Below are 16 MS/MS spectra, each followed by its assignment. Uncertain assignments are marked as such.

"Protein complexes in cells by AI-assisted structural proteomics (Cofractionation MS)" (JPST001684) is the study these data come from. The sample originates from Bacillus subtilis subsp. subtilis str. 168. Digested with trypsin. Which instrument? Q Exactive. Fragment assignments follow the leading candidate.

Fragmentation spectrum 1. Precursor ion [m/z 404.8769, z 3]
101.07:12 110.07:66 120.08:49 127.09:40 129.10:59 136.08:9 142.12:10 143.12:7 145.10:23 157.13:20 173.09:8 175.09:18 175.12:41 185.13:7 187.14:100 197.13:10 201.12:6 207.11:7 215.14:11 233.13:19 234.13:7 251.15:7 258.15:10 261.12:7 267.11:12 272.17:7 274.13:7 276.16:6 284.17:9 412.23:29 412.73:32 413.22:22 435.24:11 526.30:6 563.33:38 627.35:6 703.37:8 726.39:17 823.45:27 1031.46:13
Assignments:
276.16  y2 +EK
413.22  y3 +H
207.11  y3^2
526.30  y4 +L
627.35  y5 +T
129.10  y1-H2O
258.15  y2-H2O
274.13  b3-H2O
127.09  a2
110.07  H immonium
120.08  F immonium
Best candidate: GPHFFTLHEK
Match confidence: fairly high
Formula: C58H81N15O14
Theoretical neutral mass: 1211.6087 Da
Error: +0.1 ppm
Share of listed intensity explained: 35%
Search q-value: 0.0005
Protein match: Metalloregulation DNA-binding stress protein (mrgA, P37960)
Neutral mass: 1211.609 Da
Order taken from the database: G1-F5, E9-K10

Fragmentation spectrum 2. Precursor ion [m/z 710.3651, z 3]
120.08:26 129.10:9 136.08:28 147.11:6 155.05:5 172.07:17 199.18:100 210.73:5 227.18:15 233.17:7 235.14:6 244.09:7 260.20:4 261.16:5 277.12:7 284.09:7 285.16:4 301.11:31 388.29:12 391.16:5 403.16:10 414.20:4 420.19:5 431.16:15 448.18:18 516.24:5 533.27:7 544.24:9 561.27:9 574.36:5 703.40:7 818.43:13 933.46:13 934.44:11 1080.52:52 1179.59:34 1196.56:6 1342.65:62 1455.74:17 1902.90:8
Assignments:
147.11  y1 +K
260.20  y2 +L
388.29  y3 +K
574.36  y5 +AD
703.40  y6 +E
818.43  y7 +D
933.46  y8 +D
1080.52  y9 +F
1179.59  y10 +V
1342.65  y11 +Y
1455.74  y12 +I
1902.90  y16
227.18  b2 +II
129.10  y1-H2O
199.18  a2
172.07  internal-GN
233.17  internal-FI-CO
244.09  internal-NE
261.16  internal-FI
277.12  internal-EF
285.16  internal-IGN
301.11  internal-GNE
391.16  internal-NEF
414.20  internal-IGNE
448.18  internal-GNEF
120.08  F immonium
136.08  Y immonium
Best candidate: IIGNEFIYVFDDEADKLK
Match confidence: high
Formula: C99H149N21O31
Theoretical neutral mass: 2128.0728 Da
Error: +0.3 ppm
Share of listed intensity explained: 84%
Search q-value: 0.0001
Protein match: GMP synthase [glutamine-hydrolyzing] (guaA, P29727)
Neutral mass: 2128.073 Da
Order taken from the database: G3-F6, A14-D15

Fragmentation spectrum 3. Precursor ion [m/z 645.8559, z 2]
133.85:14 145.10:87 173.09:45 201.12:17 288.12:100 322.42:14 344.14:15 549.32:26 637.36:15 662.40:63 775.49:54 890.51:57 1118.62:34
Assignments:
549.32  y4
662.40  y5 +L
775.49  y6 +I
890.51  y7 +D
1118.62  y9 +DL
173.09  b2 +TA
288.12  b3 +D
145.10  a2
344.14  internal-DLD
Best candidate: TADLDILLFNR
Match confidence: high
Formula: C58H95N15O18
Theoretical neutral mass: 1289.6980 Da
Error: -0.5 ppm
Share of listed intensity explained: 89%
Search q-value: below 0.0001
Protein match: 2-amino-4-hydroxy-6-hydroxymethyldihydropteridine pyrophosphokinase (folK, P29252)
Neutral mass: 1289.697 Da
Order taken from the database: T1-A2, L8-R11

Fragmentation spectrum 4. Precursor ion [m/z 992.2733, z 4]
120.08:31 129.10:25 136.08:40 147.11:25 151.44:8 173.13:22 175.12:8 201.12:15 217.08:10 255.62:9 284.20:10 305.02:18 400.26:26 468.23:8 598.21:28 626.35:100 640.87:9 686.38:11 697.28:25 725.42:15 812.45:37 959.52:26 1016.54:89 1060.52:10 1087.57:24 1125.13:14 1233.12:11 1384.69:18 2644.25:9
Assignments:
147.11  y1 +K
400.26  y4 +GPV
626.35  y6 +PE
725.42  y7 +V
812.45  y8 +S
959.52  y9 +F
1016.54  y10 +G
1087.57  y11 +A
1125.13  b20^2
129.10  y1-H2O
1384.69  y14-H2O
173.13  internal-LS-CO
201.12  internal-LS
217.08  internal-SE
284.20  internal-GLL
120.08  F immonium
136.08  Y immonium
Best candidate: YVLTLKEPADVGLLETHQQLSEVSDLAGFSVPEGPVK
Match confidence: fairly high
Formula: C179H285N43O58
Theoretical neutral mass: 3965.0674 Da
Error: -0.8 ppm
Share of listed intensity explained: 77%
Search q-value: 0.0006
Protein match: Putative triphosphatase YjbK (yjbK, O31609)
Neutral mass: 3965.064 Da
Order taken from the database: Y1-L20, S21-L26, P32-E33, G34-V36

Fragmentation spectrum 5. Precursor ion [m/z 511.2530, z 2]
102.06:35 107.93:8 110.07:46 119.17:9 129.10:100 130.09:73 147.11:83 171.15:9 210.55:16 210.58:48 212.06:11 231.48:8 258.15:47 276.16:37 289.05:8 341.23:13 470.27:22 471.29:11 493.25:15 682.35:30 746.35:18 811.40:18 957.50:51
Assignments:
147.11  y1 +K
276.16  y2 +E
341.23  b3 +RLA
470.27  b4 +E
746.35  b6 +M[Oxidation]E
129.10  y1-H2O
130.09  y1-NH3
258.15  y2-H2O
682.35  b6-CH4SO
811.40  b7-CH4SO
102.06  E immonium
Best candidate: RLAEM[Oxidation]EEK
Match confidence: high
Formula: C41H72N12O16S
Theoretical neutral mass: 1020.4910 Da
Error: +0.4 ppm
Share of listed intensity explained: 67%
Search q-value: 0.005
Protein match: Chromosome partition protein Smc (smc, P51834)
Neutral mass: 1020.491 Da
Order taken from the database: R1-A3, M5-E6

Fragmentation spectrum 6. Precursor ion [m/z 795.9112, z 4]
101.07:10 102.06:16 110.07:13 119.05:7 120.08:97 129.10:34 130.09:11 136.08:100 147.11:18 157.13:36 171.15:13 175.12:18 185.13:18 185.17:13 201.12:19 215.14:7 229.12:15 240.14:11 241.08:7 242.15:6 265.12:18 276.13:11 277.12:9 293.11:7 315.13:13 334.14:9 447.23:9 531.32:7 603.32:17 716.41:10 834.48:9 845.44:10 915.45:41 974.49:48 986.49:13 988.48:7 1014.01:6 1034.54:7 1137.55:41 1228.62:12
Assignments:
175.12  y1 +R
915.45  y8
986.49  y9 +A
1228.62  y11 +IE
603.32  b5
716.41  b6 +I
845.44  b7 +E
974.49  b8 +E
1137.55  b9 +Y
1014.01  y18-NH3^2
157.13  internal-LA-CO
185.13  internal-LA
201.12  internal-DI-CO
229.12  internal-DI
242.15  internal-IQ
265.12  internal-EY-CO
277.12  internal-FE
293.11  internal-EY
334.14  internal-GFE
101.07  Q immonium
102.06  E immonium
120.08  F immonium
136.08  Y immonium
Best candidate: RFLADIEEYIGFEIQKIEAPSQEEVAR
Match confidence: fairly high
Formula: C143H222N36O46
Theoretical neutral mass: 3179.6139 Da
Error: +0.6 ppm
Share of listed intensity explained: 75%
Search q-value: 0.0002
Protein match: ATP-dependent RNA helicase DbpA (dbpA, P42305)
Neutral mass: 3179.616 Da
Order taken from the database: R1-D5, I10-K16, I17-E18, P20-A26

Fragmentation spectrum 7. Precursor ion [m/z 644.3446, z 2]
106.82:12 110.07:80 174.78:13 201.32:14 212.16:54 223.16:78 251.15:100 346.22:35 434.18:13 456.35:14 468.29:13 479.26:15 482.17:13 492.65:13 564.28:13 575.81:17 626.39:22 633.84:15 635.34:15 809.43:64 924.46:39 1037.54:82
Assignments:
809.43  y7
924.46  y8 +D
1037.54  y9 +I
575.81  y10^2 +L
251.15  b2 +HL
479.26  b4 +ID
346.22  b3-H2O
223.16  a2
635.34  parent-H2O^2
110.07  H immonium
Best candidate: HLIDHGTLPER
Match confidence: fairly high
Formula: C56H90N18O17
Theoretical neutral mass: 1286.6731 Da
Error: +1.2 ppm
Share of listed intensity explained: 72%
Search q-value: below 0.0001
Protein match: ATP-dependent zinc metalloprotease FtsH (ftsH, P37476)
Neutral mass: 1286.675 Da
Order taken from the database: H5-R11

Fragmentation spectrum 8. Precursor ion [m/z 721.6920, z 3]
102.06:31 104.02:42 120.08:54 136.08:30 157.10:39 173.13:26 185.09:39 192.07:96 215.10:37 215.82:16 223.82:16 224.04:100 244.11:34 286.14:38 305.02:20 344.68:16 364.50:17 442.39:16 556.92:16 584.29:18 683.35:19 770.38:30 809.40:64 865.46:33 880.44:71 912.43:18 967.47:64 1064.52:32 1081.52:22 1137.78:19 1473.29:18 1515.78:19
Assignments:
809.40  y6
880.44  y7 +A
967.47  y8 +S
1064.52  y9 +P
584.29  b5
683.35  b6 +V
770.38  b7 +S
865.46  b8-H2O
1081.52  b10-H2O
102.06  E immonium
120.08  F immonium
136.08  Y immonium
Best candidate: FLGHEVSIESPSAYEEQLK
Match confidence: fairly high
Formula: C97H147N23O33
Theoretical neutral mass: 2162.0532 Da
Error: +0.5 ppm
Share of listed intensity explained: 42%
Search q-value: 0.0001
Protein match: Glycine--tRNA ligase beta subunit (glyS, P54381)
Neutral mass: 2162.054 Da
Order taken from the database: F1-E5, I8-S10, Y14-K19

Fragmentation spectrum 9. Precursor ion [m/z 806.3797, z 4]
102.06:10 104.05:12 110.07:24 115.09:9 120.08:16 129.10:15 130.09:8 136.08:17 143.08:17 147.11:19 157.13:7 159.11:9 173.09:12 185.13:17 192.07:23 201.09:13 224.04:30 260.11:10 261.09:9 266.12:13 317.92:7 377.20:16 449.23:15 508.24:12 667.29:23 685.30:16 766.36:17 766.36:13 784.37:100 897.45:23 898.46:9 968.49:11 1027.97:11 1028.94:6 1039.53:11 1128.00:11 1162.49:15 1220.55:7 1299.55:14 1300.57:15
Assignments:
147.11  y1 +K
377.20  y3 +TE
508.24  y4 +M
1162.49  y10
1299.55  y11 +H
1027.97  y18^2
1128.00  y20^2 +AE
266.12  b2 +HQ
685.30  b6
784.37  b7 +V
897.45  b8 +L
449.23  b8^2
968.49  b9 +A
1039.53  b10 +A
129.10  y1-H2O
130.09  y1-NH3
667.29  b6-H2O
766.36  b7-H2O
115.09  internal-AA-CO
143.08  internal-AA
157.13  internal-LA-CO
173.09  internal-AE-CO
185.13  internal-LA
201.09  internal-AE
261.09  internal-EM
102.06  E immonium
104.05  M immonium
110.07  H immonium
120.08  F immonium
136.08  Y immonium
Best candidate: HQFNGTVLAAEGGDILYHHSFGYAEMTEK
Match confidence: fairly high
Formula: C144H208N38O45S
Theoretical neutral mass: 3221.4876 Da
Error: +0.6 ppm
Share of listed intensity explained: 79%
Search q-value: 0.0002
Protein match: Penicillin-binding protein 4* (pbpE, P32959)
Neutral mass: 3221.490 Da
Order taken from the database: H1-Q2, F3-T6, G12-H18, S20-E25, T27-E28

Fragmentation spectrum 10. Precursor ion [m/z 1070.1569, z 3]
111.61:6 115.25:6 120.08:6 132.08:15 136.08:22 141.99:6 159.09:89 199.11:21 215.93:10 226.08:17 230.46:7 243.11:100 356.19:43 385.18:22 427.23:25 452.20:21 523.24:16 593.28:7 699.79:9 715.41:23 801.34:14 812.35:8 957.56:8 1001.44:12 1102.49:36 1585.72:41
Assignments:
452.20  y3 +C[+71.0371]MK
523.24  y4 +A
801.34  y6 +YD
1001.44  y8 +SI
1102.49  y9 +T
1585.72  y14
243.11  b2 +NQ
356.19  b3 +I
427.23  b4 +A
226.08  b2-NH3
199.11  internal-PT
120.08  F immonium
136.08  Y immonium
159.09  W immonium
Best candidate: NQIAPGTEGGFTTYWPTGEVTSIYDAC[+71.0371]MK
Match confidence: fairly high
Protein match: Aconitate hydratase A (citB, P09339)
Neutral mass: 3207.449 Da

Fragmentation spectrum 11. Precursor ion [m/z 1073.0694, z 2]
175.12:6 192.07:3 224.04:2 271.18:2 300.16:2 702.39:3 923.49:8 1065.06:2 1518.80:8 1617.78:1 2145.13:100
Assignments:
175.12  y1 +R
702.39  y12^2
1518.80  y13 +D
923.49  y16^2 +LVD
300.16  b3 +IAD
271.18  y2-NH3
2145.13  parent
Best candidate: IADLVDDQVGRENVVAYLR
Match confidence: low
Neutral mass: 2144.124 Da

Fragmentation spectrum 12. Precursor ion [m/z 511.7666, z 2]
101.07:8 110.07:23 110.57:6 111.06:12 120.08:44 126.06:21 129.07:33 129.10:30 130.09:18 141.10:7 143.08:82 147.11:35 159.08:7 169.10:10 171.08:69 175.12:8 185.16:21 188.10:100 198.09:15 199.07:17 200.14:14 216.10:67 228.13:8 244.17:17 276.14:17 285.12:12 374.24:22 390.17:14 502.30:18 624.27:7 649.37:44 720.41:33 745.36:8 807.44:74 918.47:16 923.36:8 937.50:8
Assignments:
147.11  y1 +K
374.24  y3 +NI
502.30  y4 +Q
649.37  y5 +F
720.41  y6 +A
807.44  y7 +S
216.10  b2 +NT
129.10  y1-H2O
130.09  y1-NH3
198.09  b2-H2O
199.07  b2-NH3
285.12  b3-H2O
188.10  a2
159.08  internal-SA
200.14  internal-NI-CO
228.13  internal-NI
276.14  internal-FQ
101.07  Q immonium
120.08  F immonium
Best candidate: NTSAFQNIK
Match confidence: high
Formula: C44H71N13O15
Theoretical neutral mass: 1021.5193 Da
Error: -0.6 ppm
Share of listed intensity explained: 61%
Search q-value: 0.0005
Protein match: Replicative DNA helicase DnaC (dnaC, P37469)
Neutral mass: 1021.519 Da
Order taken from the database: N1-T2, N7-I8

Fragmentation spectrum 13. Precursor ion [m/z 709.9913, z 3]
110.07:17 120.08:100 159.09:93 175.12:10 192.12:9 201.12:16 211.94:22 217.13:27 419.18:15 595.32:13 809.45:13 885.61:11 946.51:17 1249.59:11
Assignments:
175.12  y1 +R
595.32  y5
809.45  y7 +TL
946.51  y8 +H
1249.59  y10 +C[+71.0371]E
201.12  internal-TV
110.07  H immonium
120.08  F immonium
159.09  W immonium
Best candidate: EGFDWPFC[+71.0371]EHTLTVGYR
Match confidence: fairly high
Protein match: Putative ATP-dependent helicase YeeB (yeeB, O34469)
Neutral mass: 2126.952 Da

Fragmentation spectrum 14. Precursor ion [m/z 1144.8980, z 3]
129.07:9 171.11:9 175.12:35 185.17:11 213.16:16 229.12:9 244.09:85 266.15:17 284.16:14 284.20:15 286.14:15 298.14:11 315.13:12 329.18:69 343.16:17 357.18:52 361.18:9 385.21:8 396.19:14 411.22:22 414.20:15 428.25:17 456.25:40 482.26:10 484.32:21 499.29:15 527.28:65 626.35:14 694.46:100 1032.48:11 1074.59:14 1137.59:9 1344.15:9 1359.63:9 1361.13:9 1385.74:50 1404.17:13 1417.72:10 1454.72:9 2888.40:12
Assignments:
175.12  y1 +R
484.32  y4 +PVL
694.46  y6 +PL
1074.59  y9 +HQD
1385.74  y12 +PVD
1404.17  y25^2
129.07  b2 +AG
244.09  b3 +D
357.18  b4 +L
456.25  b5 +V
527.28  b6 +A
626.35  b7 +V
2888.40  y26-H2O
1361.13  b26-H2O^2
329.18  a4
428.25  a5
499.29  a6
171.11  internal-VA
185.17  internal-LV-CO
213.16  internal-LV
229.12  internal-DL
284.20  internal-LVA
286.14  internal-GDL
343.16  internal-DIN
385.21  internal-GDLV
Best candidate: AGDLVAVSGM[+15.9949]EDINVGETVC[+71.0371]PVDHQDPLPVLR
Match confidence: fairly high
Protein match: Large ribosomal subunit assembly factor BipA (bipA, O07631)
Neutral mass: 3431.672 Da

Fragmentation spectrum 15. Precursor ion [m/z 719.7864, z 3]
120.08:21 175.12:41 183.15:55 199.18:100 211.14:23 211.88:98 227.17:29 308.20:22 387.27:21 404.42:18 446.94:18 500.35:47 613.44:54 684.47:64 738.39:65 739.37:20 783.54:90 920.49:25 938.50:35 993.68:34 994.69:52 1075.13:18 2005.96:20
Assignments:
175.12  y1 +R
387.27  y3 +VL
500.35  y4 +L
613.44  y5 +I
684.47  y6 +A
783.54  y7 +V
993.68  y9 +PI
227.17  b2 +II
199.18  a2
183.15  internal-IP-CO
211.14  internal-IP
308.20  internal-IPP
Best candidate: IIPPIAMLDISPIVAILVLR
Match confidence: fairly high
Formula: C103H181N23O24S
Theoretical neutral mass: 2156.3371 Da
Error: +0.1 ppm
Share of listed intensity explained: 60%
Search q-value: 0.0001
Protein match: Uncharacterized membrane protein YlmG (ylmG, O31729)
Neutral mass: 2156.337 Da
Order taken from the database: P3-S11, P12-I13, V18-L19

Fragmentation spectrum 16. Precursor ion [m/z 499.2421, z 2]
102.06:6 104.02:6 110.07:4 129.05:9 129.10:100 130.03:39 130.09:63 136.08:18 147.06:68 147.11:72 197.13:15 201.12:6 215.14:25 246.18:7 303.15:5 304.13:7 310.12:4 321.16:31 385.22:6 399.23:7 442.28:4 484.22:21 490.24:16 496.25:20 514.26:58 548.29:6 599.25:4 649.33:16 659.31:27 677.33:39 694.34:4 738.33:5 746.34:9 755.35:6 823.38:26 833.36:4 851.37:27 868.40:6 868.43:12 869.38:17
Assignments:
147.11  y1 +K
321.16  y2 +C[+71.0371]
484.22  y3 +Y
599.25  y4 +D
755.35  y5 +R
868.43  y6 +L
399.23  b3 +ELR
514.26  b4 +D
677.33  b5 +Y
851.37  b6 +C[+71.0371]
129.10  y1-H2O
130.09  y1-NH3
303.15  y2-H2O
304.13  y2-NH3
738.33  y5-NH3
496.25  b4-H2O
659.31  b5-H2O
833.36  b6-H2O
102.06  a1
215.14  a2
649.33  a5
823.38  a6
490.24  parent-H2O^2
385.22  internal-LRD
136.08  Y immonium
Best candidate: ELRDYC[+71.0371]K
Match confidence: fairly high
Protein match: Glyoxal reductase (yvgN, O32210)
Neutral mass: 996.470 Da